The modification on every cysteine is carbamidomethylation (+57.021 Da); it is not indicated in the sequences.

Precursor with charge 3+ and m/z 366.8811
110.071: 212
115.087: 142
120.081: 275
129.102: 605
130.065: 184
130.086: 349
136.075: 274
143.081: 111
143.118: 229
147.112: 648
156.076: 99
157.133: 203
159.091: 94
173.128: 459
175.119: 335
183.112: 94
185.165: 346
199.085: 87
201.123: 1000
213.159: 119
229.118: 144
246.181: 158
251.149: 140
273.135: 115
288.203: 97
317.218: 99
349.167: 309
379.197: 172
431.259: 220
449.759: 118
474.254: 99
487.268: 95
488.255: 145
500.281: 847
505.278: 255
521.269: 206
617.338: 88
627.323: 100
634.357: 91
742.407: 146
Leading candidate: VTRPEELVR 0.95
PTMs: none
Elemental formula: C47H83N15O15
Calculated monoisotopic mass: 1097.6193 Da
Precursor mass error: +2.0 ppm
Intensity explained: 32%
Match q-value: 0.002
Annotated peaks:
173.128  a_2
175.119  y_1
183.112  b_2-H2O
201.123  b_2
449.759  y_7^2
500.281  y_8^2
742.407  y_6

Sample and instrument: In terms of species, the sample is from Arabidopsis thaliana. Sample conditions: material: anthers; time: flower stage 12-15; genotype: QQS overexpression (35S:QQS-Flag); extract: anti-FLAG immunoprecipitation. Proteins were subjected to digestion with trypsin. Instrument: LTQ; fragmentation: HCD.